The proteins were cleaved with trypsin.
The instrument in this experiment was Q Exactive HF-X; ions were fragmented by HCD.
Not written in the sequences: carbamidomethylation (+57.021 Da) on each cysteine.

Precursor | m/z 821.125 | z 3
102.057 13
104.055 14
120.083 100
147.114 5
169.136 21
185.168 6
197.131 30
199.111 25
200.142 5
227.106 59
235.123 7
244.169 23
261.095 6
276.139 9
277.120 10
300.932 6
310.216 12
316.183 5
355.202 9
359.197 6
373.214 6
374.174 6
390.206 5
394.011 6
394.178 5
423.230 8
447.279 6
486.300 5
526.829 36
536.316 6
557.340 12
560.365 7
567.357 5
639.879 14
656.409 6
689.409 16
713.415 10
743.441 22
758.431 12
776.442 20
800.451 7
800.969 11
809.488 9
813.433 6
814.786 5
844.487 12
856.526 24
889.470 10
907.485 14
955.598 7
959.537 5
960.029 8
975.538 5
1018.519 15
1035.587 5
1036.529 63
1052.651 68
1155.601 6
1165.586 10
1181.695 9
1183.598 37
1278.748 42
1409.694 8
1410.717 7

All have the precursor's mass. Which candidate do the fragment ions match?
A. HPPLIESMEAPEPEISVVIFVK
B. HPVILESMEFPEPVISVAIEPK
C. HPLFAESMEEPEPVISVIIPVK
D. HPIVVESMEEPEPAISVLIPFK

B, peptide HPVILESMEFPEPVISVAIEPK.

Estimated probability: 0.90
Explained peaks: 102.057 = imm. E, 104.055 = imm. M, 120.083 = imm. F, 147.114 = y1, 169.136 = int(PV-CO), 197.131 = int(PV), 199.111 = int(PE-CO), 227.106 = int(PE), 235.123 = b2, 244.169 = y2, 261.095 = int(ME), 277.120 = int(EF), 310.216 = int(PVI), 316.183 = b3-H2O, 355.202 = y3-H2O, 373.214 = y3, 374.174 = int(EFP), 423.230 = int(PEPV), 447.279 = b4, 486.300 = y4, 526.829 = y10^2, 536.316 = int(PEPVI), 557.340 = y5, 560.365 = b5, 567.357 = int(PVISVA), 639.879 = y12^2, 656.409 = y6, 689.409 = b6, 713.415 = y13^2, 743.441 = y7, 758.431 = b7-H2O, 776.442 = b7, 856.526 = y8, 889.470 = b8-H2O, 907.485 = b8, 955.598 = y9, 1018.519 = b9-H2O, 1036.529 = b9, 1052.651 = y10, 1155.601 = a10, 1165.586 = b10-H2O, 1181.695 = y11, 1183.598 = b10, 1278.748 = y12, 1409.694 = b12